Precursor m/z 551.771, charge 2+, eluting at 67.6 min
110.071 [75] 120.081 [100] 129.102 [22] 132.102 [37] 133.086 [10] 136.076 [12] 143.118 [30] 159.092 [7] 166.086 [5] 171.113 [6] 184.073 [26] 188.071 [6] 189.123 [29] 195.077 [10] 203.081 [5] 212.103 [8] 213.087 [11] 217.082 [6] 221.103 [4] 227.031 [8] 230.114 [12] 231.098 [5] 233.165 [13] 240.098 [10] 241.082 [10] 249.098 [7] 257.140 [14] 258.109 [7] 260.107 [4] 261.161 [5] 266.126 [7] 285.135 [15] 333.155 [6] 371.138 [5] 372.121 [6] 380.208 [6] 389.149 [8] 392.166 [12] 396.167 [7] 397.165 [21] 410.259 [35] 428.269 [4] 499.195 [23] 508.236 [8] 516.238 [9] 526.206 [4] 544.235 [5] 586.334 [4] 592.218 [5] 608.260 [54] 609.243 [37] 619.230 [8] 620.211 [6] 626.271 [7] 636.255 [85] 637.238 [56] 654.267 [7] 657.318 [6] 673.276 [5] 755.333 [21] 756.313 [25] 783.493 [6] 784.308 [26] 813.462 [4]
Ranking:
- QEMQHFLGL 0.99
Mods: none
Chemical formula: C49H75N13O14S
Calculated monoisotopic mass: 1101.5277 Da
Matched intensity: 59%
Backbone bonds with an ion: 6 of 8
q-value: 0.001
Protein's organism: Homo sapiens
Order not shown by the fragments: Q1-E2, F6-L7
Peaks accounted for: [(110.07, "immonium H"), (120.08, "immonium F"), (132.10, "y1"), (171.11, "y2-H2O"), (189.12, "y2"), (230.11, "a2"), (233.17, "int(FL-CO)"), (240.10, "b2-H2O"), (241.08, "b2-NH3"), (257.14, "int(HF-CO)"), (258.11, "b2"), (260.11, "int(MQ)"), (261.16, "int(FL)"), (266.13, "int(QH)"), (285.14, "int(HF)"), (371.14, "b3-H2O"), (372.12, "b3-NH3"), (389.15, "b3"), (392.17, "b6-H2O++"), (397.17, "int(MQH)"), (499.20, "b4-H2O"), (526.21, "int(EMQH)"), (544.24, "int(MQHF)"), (586.33, "y5"), (626.27, "a5"), (636.26, "b5-H2O"), (637.24, "b5-NH3"), (654.27, "b5"), (784.31, "b6-NH3")]

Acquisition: The sample originates from Homo sapiens. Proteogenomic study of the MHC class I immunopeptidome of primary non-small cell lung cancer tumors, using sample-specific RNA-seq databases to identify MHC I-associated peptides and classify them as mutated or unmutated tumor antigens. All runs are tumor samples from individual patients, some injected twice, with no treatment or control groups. Recorded for this sample: material: lung tumor tissue; clinical group: non-small cell lung carcinoma; extract: MHC class I immunoprecipitation (W6/32), eluted peptides. Note that the peptides were measured with no protease digestion. The measurements were made on orbitrap.